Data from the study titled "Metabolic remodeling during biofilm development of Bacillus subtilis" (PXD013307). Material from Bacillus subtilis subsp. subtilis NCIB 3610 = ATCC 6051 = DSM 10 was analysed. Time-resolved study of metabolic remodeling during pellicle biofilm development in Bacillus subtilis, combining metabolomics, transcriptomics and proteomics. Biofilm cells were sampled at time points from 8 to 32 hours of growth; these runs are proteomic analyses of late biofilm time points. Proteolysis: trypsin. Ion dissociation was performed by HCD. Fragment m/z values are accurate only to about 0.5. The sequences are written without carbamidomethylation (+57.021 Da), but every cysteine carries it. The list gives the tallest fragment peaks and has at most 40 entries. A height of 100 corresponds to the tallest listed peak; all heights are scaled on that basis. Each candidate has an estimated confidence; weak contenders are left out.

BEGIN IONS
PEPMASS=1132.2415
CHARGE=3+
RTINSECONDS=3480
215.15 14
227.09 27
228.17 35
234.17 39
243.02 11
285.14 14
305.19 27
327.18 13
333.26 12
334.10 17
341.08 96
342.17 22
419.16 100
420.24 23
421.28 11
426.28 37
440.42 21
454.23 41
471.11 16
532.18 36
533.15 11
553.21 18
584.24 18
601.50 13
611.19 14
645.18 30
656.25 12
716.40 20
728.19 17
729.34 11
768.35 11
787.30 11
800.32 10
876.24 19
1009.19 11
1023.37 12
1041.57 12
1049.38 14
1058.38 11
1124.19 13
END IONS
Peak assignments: b2+ = 227.09 | y2+ = 234.17 | y3+ = 305.19 | b3+ = 341.08 | y4+ = 419.16 | y4+ isotope = 420.24 | a4+ = 426.28 | b4+ = 454.23 | y5+ = 532.18 | y5+ isotope = 533.15 | b5+ = 553.21 | y6+ = 645.18 | y7+ = 716.40 | y8+ = 787.30 | b16++ = 876.24 | b9+ = 1023.37 | y20++ = 1058.38
Putative peptide: IINIVGNLWKEPGANMFTNSM(ox)M(ox)NAALINASK (tentative); IINIVGNLWKEPGANM(ox)FTNSM(ox)MNAALINASK (doubtful); IINIVGNLWKEPGANM(ox)FTNSMM(ox)NAALINASK (doubtful)
Protein: NADPH-dependent reductase BacG (bacG, P39644); Position in protein: 136-166; Neutral mass: 3393.703 Da